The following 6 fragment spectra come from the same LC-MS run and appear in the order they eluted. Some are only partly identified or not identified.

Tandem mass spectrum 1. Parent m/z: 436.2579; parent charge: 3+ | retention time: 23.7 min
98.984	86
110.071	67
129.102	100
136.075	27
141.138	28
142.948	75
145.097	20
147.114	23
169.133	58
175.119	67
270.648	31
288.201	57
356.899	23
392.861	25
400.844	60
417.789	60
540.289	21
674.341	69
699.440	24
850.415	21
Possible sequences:
1. KIQNLGIHDIR - probable, 85%
Marked peaks: 175.119 is y1; 110.071 is imm H; 288.201 is y2; 270.648 is y4++; 540.289 is y4

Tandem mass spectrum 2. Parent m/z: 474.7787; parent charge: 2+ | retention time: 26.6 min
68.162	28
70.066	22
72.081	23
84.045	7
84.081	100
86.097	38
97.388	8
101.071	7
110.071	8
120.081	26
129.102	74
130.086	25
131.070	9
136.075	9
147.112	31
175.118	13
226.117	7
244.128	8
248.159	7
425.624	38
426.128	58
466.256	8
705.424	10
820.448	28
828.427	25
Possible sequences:
1. KDVFAQLK - likely, 75%
Marked peaks: 84.081 is imm K-NH3; 129.102 is y1-H2O; 86.097 is imm L/I; 147.112 is y1; 820.448 is y7; 120.081 is imm F; 130.086 is y1-NH3; 72.081 is imm V; 705.424 is y6; 244.128 is b2; 226.117 is b2-H2O; 101.071 is imm Q; 84.045 is imm Q-NH3

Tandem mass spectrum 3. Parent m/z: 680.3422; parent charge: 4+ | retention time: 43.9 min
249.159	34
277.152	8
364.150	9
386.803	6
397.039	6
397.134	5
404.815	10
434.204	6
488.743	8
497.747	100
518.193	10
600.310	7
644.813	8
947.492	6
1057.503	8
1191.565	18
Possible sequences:
1. IYVTKPMVNESDGVTHALYPQEAR - possible, 60%
Marked peaks: 249.159 is a2; 1057.503 is y19++; 277.152 is b2; 600.310 is y5; 947.492 is y8

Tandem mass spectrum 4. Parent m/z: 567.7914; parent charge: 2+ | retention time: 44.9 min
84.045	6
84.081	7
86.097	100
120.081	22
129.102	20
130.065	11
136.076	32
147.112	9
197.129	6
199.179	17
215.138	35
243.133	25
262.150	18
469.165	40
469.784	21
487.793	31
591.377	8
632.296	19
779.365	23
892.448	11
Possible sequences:
1. EILFSPADSR - likely, 80%
Marked peaks: 86.097 is imm L/I; 215.138 is a2; 243.133 is b2; 779.365 is y7; 120.081 is imm F; 632.296 is y6; 262.150 is y2; 892.448 is y8; 84.045 is imm E-H2O

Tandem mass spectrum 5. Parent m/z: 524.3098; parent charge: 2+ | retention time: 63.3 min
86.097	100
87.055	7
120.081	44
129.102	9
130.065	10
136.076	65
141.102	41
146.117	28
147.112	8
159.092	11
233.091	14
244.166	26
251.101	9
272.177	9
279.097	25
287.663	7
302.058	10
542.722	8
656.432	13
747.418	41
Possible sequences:
1. YDISVLLPK - likely, 80%
Marked peaks: 86.097 is imm L/I; 136.076 is imm Y; 244.166 is y2; 279.097 is b2; 656.432 is y6; 129.102 is y1-H2O; 251.101 is a2; 147.112 is y1

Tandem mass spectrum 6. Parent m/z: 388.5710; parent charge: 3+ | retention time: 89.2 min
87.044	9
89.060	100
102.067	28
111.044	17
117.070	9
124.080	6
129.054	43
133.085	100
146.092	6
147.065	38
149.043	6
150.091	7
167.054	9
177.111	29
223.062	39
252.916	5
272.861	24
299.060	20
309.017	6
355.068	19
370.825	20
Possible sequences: not identified

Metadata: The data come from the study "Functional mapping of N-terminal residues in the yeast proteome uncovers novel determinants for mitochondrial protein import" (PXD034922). Organism: Saccharomyces cerevisiae. Sample details: strain: BY4741; material: cells; genotype: NAT3-protein A tagged; treatment: bait Nat3p (NatB); extract: IgG affinity purification of translating ribosomes (sel-TRAP). Protease for the digest: trypsin. Fragment spectra were generated by HCD and measured on Q Exactive.